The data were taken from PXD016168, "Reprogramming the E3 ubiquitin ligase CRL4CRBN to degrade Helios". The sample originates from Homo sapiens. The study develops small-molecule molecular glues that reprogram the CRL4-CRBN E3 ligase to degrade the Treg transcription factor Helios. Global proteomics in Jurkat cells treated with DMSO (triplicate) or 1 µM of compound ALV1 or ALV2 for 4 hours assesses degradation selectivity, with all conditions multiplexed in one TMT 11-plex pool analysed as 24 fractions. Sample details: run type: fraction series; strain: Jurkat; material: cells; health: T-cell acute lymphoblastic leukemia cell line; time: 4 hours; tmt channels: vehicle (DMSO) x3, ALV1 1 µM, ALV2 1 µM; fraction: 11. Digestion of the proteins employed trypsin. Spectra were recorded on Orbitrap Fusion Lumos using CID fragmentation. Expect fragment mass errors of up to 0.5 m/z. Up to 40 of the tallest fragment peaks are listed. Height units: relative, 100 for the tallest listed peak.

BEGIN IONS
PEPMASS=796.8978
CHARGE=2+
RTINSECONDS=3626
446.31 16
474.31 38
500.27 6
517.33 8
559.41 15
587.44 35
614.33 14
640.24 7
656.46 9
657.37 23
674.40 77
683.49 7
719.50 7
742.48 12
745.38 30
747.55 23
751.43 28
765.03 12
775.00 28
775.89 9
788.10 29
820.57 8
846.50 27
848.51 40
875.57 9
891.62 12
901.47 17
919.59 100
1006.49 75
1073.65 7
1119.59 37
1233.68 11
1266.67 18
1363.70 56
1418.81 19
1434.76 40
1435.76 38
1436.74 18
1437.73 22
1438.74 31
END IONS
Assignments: 446.31 [a2], 474.31 [b2], 559.41 [a3 or y5-H2O], 587.44 [b3], 657.37 [y6-NH3], 674.40 [y6], 719.50 [a4], 745.38 [y7], 747.55 [b4], 788.10 [p-H2O²⁺], 820.57 [a5], 846.50 [y8], 848.51 [b5], 891.62 [a6], 901.47 [b6-H2O], 919.59 [b6], 1006.49 [y9], 1073.65 [b8], 1119.59 [y10], 1233.68 [b9], 1266.67 [y11], 1418.81 [b11]
Shortlist:
1) (tmt)-PFLC(cam)TAPGC(cam)GQR	confident, 99%
Modified residues: a TMT 6/10/11-plex tag on the N-terminus, carbamidomethylation on C4 and carbamidomethylation on C9; Molecular formula: C65[13C]4H110N19[15N]O19S2; Calculated monoisotopic mass: 1591.7802 Da; Precursor error: +0.5 ppm; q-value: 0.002; Protein: Cyclic AMP-dependent transcription factor ATF-2 (ATF2, P15336); Taxon: Homo sapiens; Neutral mass: 1591.781 Da